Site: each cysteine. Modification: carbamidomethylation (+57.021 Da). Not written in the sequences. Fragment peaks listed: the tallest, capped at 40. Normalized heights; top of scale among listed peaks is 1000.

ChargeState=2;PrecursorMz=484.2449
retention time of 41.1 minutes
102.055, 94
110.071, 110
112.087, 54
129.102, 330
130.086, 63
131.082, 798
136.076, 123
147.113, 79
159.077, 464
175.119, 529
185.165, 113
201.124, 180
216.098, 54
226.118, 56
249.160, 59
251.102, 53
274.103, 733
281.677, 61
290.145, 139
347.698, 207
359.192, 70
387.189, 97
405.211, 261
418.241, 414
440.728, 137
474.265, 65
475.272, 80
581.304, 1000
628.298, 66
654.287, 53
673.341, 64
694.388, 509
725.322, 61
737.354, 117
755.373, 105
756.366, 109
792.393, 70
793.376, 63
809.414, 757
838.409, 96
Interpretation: SADLYKDR
Estimated probability: 0.99
Modified residues: none
Calculated mass: 966.4771 Da
Error: -1.9 ppm
Explained intensity: 76%
Bonds covered: 7 of 7
Taxon: Homo sapiens
Neutral mass: 966.475 Da
Stretches of unproven order: none
Peak annotations:
  581.304 y4
  131.082 a2
  809.414 y6
  274.103 b3
  175.119 y1
  694.388 y5
  159.077 b2
  418.241 y3
  405.211 y6^2+
  347.698 y5^2+
  290.145 y2
  440.728 y7^2+
  136.076 immonium Y
  387.189 b4
  359.192 a4
  792.393 y6-NH3
  793.376 b7
  112.087 immonium R-NH3

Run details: The sample was sourced from Homo sapiens. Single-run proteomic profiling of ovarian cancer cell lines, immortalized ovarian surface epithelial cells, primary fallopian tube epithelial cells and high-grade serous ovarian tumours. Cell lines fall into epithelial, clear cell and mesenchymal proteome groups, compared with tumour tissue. Experimental condition: material: cell line; strain: PEO4. Proteins were proteolysed with trypsin. Fragmentation = HCD.